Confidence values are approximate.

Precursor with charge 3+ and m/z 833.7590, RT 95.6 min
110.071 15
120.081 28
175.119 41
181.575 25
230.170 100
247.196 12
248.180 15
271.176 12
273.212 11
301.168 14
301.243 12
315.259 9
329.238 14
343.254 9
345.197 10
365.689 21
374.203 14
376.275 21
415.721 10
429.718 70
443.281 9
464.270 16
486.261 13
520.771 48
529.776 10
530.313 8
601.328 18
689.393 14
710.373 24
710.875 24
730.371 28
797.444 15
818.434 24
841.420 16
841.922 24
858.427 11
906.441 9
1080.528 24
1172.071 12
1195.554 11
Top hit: (tmt)-VNSQRFETIDFDESSGAVLR
Estimated confidence: highly likely
Also possible: n/a
PTMs: a TMT 6/10/11-plex tag on the N-terminus; Formula: C105[13C]4H172N29[15N]O37; Error: -2.1 ppm; Explained intensity: 50%; Bond coverage: 8 of 19; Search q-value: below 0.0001; Protein: Receptor-type tyrosine-protein phosphatase S (Ptprs, B0V2N1); Position in protein: 73-92; Taxon: Mus musculus; Measured neutral mass: 2498.255 Da; Order not shown by the fragments: Q4-I9, F11-D12, S14-L19
Identified fragments:
m/z 120.08: F immonium
m/z 175.12: y1
m/z 230.17: tag ion
m/z 271.18: y2-NH3
m/z 301.24: a1
m/z 329.24: b1
m/z 345.20: y7++
m/z 443.28: b2
m/z 530.31: b3
m/z 689.39: y7
m/z 710.37: b10++
m/z 710.88: b10++ M+1
m/z 797.44: b5-NH3
m/z 818.43: y8
m/z 841.42: b12++
m/z 841.92: b12++ M+1
m/z 1080.53: y10
m/z 1195.55: y11

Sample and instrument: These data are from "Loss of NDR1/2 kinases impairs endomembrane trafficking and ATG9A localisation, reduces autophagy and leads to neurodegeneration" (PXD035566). The sample comes from Mus musculus. The sample: strain: C57BL/6J background; material: hippocampus; time: postnatal day 20; extract: total proteome (phospho-enrichment flow-through), high-pH reversed-phase fraction; tmt mix: 5 control and 5 Ndr1/2 double knockout hippocampi; fraction: high-pH fraction 4. The protein sample was treated with trypsin for digestion. Spectra from Orbitrap Eclipse, fragmentation method HCD.